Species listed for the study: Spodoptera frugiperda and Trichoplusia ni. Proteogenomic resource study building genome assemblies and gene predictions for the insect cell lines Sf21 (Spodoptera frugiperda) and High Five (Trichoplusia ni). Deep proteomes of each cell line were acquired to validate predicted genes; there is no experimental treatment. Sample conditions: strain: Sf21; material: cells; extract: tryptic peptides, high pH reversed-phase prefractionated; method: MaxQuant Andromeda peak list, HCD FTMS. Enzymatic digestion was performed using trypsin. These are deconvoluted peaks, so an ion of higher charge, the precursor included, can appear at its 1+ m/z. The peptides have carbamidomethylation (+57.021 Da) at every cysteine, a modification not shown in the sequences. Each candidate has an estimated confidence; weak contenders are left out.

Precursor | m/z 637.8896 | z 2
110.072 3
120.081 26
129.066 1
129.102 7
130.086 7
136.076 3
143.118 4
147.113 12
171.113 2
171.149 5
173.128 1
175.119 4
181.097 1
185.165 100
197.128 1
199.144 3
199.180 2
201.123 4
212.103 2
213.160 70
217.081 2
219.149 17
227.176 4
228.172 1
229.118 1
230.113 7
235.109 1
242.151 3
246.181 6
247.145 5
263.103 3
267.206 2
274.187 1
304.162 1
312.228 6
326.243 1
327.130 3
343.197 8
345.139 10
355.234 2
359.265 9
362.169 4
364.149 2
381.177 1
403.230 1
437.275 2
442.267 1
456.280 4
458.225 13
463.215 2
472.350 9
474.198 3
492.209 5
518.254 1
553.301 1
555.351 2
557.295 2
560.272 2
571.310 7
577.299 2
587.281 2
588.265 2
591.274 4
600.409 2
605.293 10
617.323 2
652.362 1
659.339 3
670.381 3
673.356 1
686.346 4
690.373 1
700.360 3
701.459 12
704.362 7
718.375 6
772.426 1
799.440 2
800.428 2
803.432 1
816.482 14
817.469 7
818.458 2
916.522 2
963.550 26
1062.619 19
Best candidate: LVVFDTQLLVK (very strong, 99%)
PTMs: none
Chemical formula: C61H103N13O16
Calculated mass: 1273.7646 Da
Explained intensity: 78%
Observed mass: 1273.765 Da
Fragment assignments: 120.081 (immonium F); 129.102 (y1-H2O+); 130.086 (y1-NH3+); 147.113 (y1+); 171.149 (int VV-CO); 185.165 (a2+); 199.144 (int VV); 199.180 (int LL-CO); 212.103 (int TQ-H2O); 213.160 (b2+); 217.081 (int DT); 219.149 (int VF-CO); 227.176 (int LL); 228.172 (y2-H2O+); 230.113 (int TQ); 235.109 (int FD-CO); 242.151 (int QL); 246.181 (y2+); 247.145 (int VF); 263.103 (int FD); 312.228 (b3+); 326.243 (int LLV); 327.130 (int DTQ-H2O); 343.197 (int TQL); 345.139 (int DTQ); 355.234 (int QLL); 359.265 (y3+); 362.169 (int VFD); 364.149 (int FDT); 456.280 (int TQLL); 458.225 (int DTQL); 463.215 (int VFDT); 472.350 (y4+); 492.209 (int FDTQ); 600.409 (y5+); 701.459 (y6+); 803.432 (b7+); 816.482 (y7+); 916.522 (b8+); 963.550 (y8+); 1062.619 (y9+)